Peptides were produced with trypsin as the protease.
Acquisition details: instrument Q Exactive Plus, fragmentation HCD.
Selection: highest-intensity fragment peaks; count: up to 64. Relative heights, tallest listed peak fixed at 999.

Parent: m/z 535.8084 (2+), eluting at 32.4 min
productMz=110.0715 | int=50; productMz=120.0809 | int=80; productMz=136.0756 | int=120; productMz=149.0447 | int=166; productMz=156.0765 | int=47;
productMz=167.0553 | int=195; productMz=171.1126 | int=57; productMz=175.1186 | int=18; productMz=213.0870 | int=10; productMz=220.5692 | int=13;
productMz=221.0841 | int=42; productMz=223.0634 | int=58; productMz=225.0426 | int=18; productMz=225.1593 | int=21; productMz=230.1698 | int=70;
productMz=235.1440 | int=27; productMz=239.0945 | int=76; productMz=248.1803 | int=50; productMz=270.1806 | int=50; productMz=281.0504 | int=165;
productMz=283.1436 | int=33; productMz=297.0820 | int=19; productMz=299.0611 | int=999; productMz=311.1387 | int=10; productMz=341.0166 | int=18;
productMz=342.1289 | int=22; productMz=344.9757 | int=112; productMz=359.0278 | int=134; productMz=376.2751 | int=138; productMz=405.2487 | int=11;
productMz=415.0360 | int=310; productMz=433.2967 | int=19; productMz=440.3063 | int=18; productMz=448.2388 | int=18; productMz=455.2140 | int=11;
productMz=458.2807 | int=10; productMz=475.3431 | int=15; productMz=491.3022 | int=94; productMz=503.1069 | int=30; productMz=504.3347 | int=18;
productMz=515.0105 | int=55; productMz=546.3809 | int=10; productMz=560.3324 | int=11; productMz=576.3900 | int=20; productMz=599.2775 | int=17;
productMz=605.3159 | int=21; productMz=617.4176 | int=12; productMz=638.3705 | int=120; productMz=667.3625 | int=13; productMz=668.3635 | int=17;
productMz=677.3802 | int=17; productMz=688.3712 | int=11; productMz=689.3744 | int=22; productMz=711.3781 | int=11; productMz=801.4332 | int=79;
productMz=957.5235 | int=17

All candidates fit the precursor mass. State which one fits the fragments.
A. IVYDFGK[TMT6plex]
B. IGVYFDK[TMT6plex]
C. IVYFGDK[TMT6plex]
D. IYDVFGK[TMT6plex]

Best fit: B
Matches among the b and y ions: 3 for A, 7 for B, 3 for C and 3 for D.

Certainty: 0.99
Ion assignments: 376.2751: y1+, 136.0756: imm(Y), 638.3705: y3+, 491.3022: y2+, 120.0809: imm(F), 801.4332: y4+, 230.1698: whole tag, 171.1126: b2+, 270.1806: b3+, 957.5235: y6+